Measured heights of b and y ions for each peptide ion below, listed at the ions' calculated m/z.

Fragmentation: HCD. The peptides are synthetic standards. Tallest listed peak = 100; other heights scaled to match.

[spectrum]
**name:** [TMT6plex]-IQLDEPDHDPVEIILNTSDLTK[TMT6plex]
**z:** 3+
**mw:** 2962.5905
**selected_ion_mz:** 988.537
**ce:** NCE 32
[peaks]
m=343.25 h=7 (b1)
m=376.28 h=17 (y1)
m=471.31 h=4 (b2)
m=477.32 h=16 (y2)
m=584.40 h=2 (b3)
m=589.31 h=9 (b8++)
m=590.41 h=19 (y3)
m=646.82 h=96 (b9++)
m=695.35 h=15 (b10++)
m=699.42 h=23 (b4)
m=705.43 h=11 (y4)
m=744.88 h=25 (b11++)
m=792.47 h=23 (y5)
m=809.40 h=100 (b12++)
m=828.47 h=23 (b5)
m=836.49 h=1 (y13++)
m=865.94 h=69 (b13++)
m=893.51 h=23 (y6)
m=922.49 h=36 (b14++)
m=925.52 h=1 (b6)
m=962.53 h=2 (y15++)
m=979.03 h=12 (b15++)
m=1007.56 h=45 (y7)
m=1036.05 h=7 (b16++)
m=1040.55 h=17 (b7)
m=1068.57 h=2 (y17++)
m=1086.57 h=2 (b17++)
m=1120.64 h=42 (y8)
m=1133.09 h=1 (y18++)
m=1177.61 h=8 (b8)
m=1187.60 h=4 (b19++)
m=1233.73 h=20 (y9)
m=1292.63 h=26 (b9)
m=1346.81 h=9 (y10)
m=1475.85 h=7 (y11)
m=1574.92 h=2 (y12)
m=1617.80 h=1 (b12)
m=1671.97 h=8 (y13)

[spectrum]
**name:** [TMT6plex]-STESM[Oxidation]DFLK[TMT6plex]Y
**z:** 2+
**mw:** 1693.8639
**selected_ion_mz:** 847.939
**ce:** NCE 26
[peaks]
m=317.20 h=15 (b1)
m=418.25 h=7 (b2)
m=539.34 h=22 (y2)
m=547.29 h=28 (b3)
m=634.32 h=9 (b4)
m=652.42 h=12 (y3)
m=757.40 h=100 (b9++)
m=781.36 h=6 (b5)
m=799.49 h=78 (y4)
m=896.39 h=42 (b6)
m=914.52 h=9 (y5)
m=1043.46 h=4 (b7)
m=1061.55 h=4 (y6)
m=1148.59 h=11 (y7)
m=1156.54 h=9 (b8)
m=1277.63 h=3 (y8)
m=1378.68 h=7 (y9)

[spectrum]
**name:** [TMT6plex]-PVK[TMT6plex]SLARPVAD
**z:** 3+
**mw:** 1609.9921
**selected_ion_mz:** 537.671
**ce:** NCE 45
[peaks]
m=134.04 h=22 (y1)
m=205.08 h=28 (y2)
m=304.15 h=4 (y3)
m=392.28 h=46 (b3++)
m=401.20 h=25 (y4)
m=426.29 h=26 (b2)
m=435.79 h=88 (b4++)
m=492.34 h=100 (b5++)
m=527.85 h=62 (b6++)
m=557.30 h=13 (y5)
m=593.36 h=22 (y9++)
m=628.34 h=18 (y6)
m=642.90 h=10 (y10++)
m=741.43 h=18 (y7)
m=828.46 h=28 (y8)
m=870.58 h=3 (b4)
m=1054.70 h=4 (b6)
m=1185.72 h=7 (y9)

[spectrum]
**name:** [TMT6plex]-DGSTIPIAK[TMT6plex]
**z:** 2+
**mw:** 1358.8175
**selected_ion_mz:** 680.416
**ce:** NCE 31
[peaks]
m=345.20 h=11 (b1)
m=376.28 h=17 (y1)
m=402.22 h=3 (b2)
m=447.31 h=14 (y2)
m=489.25 h=7 (b3)
m=560.40 h=2 (y3)
m=590.30 h=25 (b4)
m=657.45 h=100 (y4)
m=703.38 h=67 (b5)
m=770.53 h=9 (y5)
m=800.44 h=2 (b6)
m=871.58 h=5 (y6)
m=913.52 h=7 (b7)
m=958.61 h=2 (y7)
m=984.56 h=7 (b8)
m=1015.63 h=8 (y8)

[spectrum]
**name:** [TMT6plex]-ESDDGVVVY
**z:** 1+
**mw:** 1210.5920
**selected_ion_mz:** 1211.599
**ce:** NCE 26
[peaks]
m=359.21 h=8 (b1)
m=446.24 h=4 (b2)
m=561.27 h=19 (b3)
m=676.30 h=55 (b4)
m=733.32 h=12 (b5)
m=832.39 h=67 (b6)
m=931.46 h=94 (b7)
m=1030.53 h=100 (b8)

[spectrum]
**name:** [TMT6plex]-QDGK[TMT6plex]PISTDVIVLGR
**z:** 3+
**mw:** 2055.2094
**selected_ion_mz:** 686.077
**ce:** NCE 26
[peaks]
m=175.12 h=12 (y1)
m=232.14 h=2 (y2)
m=345.22 h=2 (y3)
m=358.23 h=8 (b1)
m=444.27 h=46 (b4++)
m=473.26 h=48 (b2)
m=492.80 h=2 (b5++)
m=549.34 h=22 (b6++)
m=557.38 h=4 (y5)
m=585.35 h=2 (y11++)
m=592.86 h=10 (b7++)
m=643.38 h=7 (b8++)
m=656.45 h=31 (y6)
m=700.89 h=65 (b9++)
m=750.43 h=17 (b10++)
m=763.98 h=2 (y12++)
m=771.47 h=3 (y7)
m=792.49 h=100 (y13++)
m=806.97 h=23 (b11++)
m=850.00 h=16 (y14++)
m=856.50 h=27 (b12++)
m=872.52 h=4 (y8)
m=913.05 h=9 (b13++)
m=941.56 h=19 (b14++)
m=959.55 h=10 (y9)
m=1169.69 h=21 (y11)

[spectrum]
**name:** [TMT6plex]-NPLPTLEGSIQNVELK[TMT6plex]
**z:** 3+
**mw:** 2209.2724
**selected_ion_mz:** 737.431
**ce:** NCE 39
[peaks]
m=344.21 h=28 (b1)
m=376.28 h=59 (y1)
m=441.27 h=10 (b2)
m=489.36 h=48 (y2)
m=554.35 h=100 (b3)
m=618.40 h=74 (y3)
m=651.40 h=3 (b4)
m=717.47 h=25 (y4)
m=752.45 h=38 (b5)
m=831.51 h=28 (y5)
m=865.53 h=25 (b6)
m=959.57 h=19 (y6)
m=994.58 h=13 (b7)
m=1051.60 h=8 (b8)
m=1072.66 h=2 (y7)
m=1138.63 h=18 (b9)
m=1216.71 h=2 (y9)
m=1251.71 h=4 (b10)

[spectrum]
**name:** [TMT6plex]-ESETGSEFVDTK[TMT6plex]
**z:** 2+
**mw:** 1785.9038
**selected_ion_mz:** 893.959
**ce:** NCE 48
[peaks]
m=359.21 h=100 (b1)
m=376.28 h=57 (y1)
m=446.24 h=53 (b2)
m=477.32 h=66 (y2)
m=575.29 h=62 (b3)
m=592.35 h=17 (y3)
m=676.34 h=26 (b4)
m=733.36 h=26 (b5)
m=820.39 h=23 (b6)
m=949.43 h=23 (b7)

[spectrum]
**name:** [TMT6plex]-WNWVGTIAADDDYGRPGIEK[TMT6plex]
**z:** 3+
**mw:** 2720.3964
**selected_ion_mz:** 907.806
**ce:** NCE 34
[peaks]
m=376.28 h=27 (y1)
m=386.74 h=9 (y5++)
m=416.25 h=19 (b1)
m=464.79 h=3 (y6++)
m=505.32 h=8 (y2)
m=530.29 h=20 (b2)
m=574.83 h=100 (y8++)
m=618.40 h=4 (y3)
m=632.35 h=44 (y9++)
m=675.42 h=5 (y4)
m=689.86 h=47 (y10++)
m=716.37 h=21 (b3)
m=747.38 h=6 (y11++)
m=772.48 h=43 (y5)
m=782.89 h=6 (y12++)
m=815.44 h=26 (b4)
m=818.41 h=10 (y13++)
m=872.46 h=5 (b5)
m=874.95 h=7 (y14++)
m=925.48 h=9 (y15++)
m=953.99 h=37 (y16++)
m=973.51 h=12 (b6)
m=975.47 h=19 (b15++)
m=1003.52 h=20 (y17++)
m=1086.59 h=9 (b7)
m=1096.56 h=12 (y18++)
m=1148.66 h=5 (y8)
m=1153.58 h=17 (y19++)
m=1157.63 h=5 (b8)
m=1173.57 h=5 (b19++)
m=1228.67 h=3 (b9)
m=1343.69 h=11 (b10)
m=1458.72 h=8 (b11)
m=1573.75 h=8 (b12)
m=1635.82 h=4 (y13)

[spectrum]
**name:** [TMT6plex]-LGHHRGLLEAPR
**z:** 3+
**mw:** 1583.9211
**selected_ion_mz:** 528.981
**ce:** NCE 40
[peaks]
m=175.12 h=100 (y1)
m=272.17 h=15 (y2)
m=337.70 h=5 (b4++)
m=343.21 h=30 (y3)
m=343.25 h=11 (b1)
m=400.28 h=17 (b2)
m=415.75 h=5 (b5++)
m=444.26 h=6 (b6++)
m=456.27 h=7 (y8++)
m=472.25 h=15 (y4)
m=500.80 h=9 (b7++)
m=524.80 h=9 (y9++)
m=537.33 h=31 (b3)
m=557.35 h=13 (b8++)
m=585.34 h=16 (y5)
m=593.33 h=7 (y10++)
m=621.87 h=62 (b9++)
m=657.39 h=15 (b10++)
m=674.39 h=8 (b4)
m=698.42 h=7 (y6)
m=705.91 h=10 (b11++)
m=755.44 h=41 (y7)

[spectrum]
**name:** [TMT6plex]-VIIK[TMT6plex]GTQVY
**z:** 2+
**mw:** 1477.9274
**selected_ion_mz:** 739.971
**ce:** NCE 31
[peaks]
m=182.08 h=2 (y1)
m=281.15 h=1 (y2)
m=329.24 h=26 (b1)
m=442.32 h=18 (b2)
m=456.84 h=17 (b4++)
m=485.35 h=5 (b5++)
m=535.87 h=21 (b6++)
m=555.41 h=13 (b3)
m=599.90 h=100 (b7++)
m=649.43 h=82 (b8++)
m=912.66 h=4 (b4)
m=924.54 h=14 (y6)
m=1037.62 h=16 (y7)
m=1070.73 h=3 (b6)
m=1150.70 h=27 (y8)
m=1198.79 h=2 (b7)

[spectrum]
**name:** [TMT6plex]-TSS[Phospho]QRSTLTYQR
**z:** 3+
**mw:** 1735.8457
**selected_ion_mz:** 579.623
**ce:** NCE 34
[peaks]
m=175.12 h=89 (y1)
m=303.18 h=7 (y2)
m=331.22 h=17 (b1)
m=435.21 h=7 (b5++)
m=466.24 h=15 (y3)
m=512.78 h=13 (y8++)
m=567.29 h=48 (y4)
m=576.81 h=100 (y9++)
m=680.37 h=18 (y5)
m=781.42 h=25 (y6)
m=781.87 h=11 (b11++)
m=868.45 h=34 (y7)

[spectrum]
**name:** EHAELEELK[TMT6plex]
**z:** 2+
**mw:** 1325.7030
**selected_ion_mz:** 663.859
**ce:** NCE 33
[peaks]
m=267.11 h=100 (b2)
m=338.15 h=50 (b3)
m=376.28 h=68 (y1)
m=467.19 h=16 (b4)
m=489.36 h=22 (y2)
m=618.40 h=22 (y3)
m=747.45 h=65 (y4)
m=860.53 h=58 (y5)
m=989.57 h=27 (y6)
m=1060.61 h=77 (y7)

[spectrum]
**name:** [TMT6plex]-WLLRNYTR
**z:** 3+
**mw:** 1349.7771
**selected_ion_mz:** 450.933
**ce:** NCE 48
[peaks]
m=175.12 h=78 (y1)
m=276.17 h=16 (y2)
m=355.19 h=4 (y5++)
m=399.76 h=13 (b4++)
m=411.73 h=3 (y6++)
m=416.25 h=100 (b1)
m=439.23 h=14 (y3)
m=456.78 h=7 (b5++)
m=468.27 h=3 (y7++)
m=529.33 h=48 (b2)
m=553.27 h=22 (y4)
m=642.42 h=8 (b3)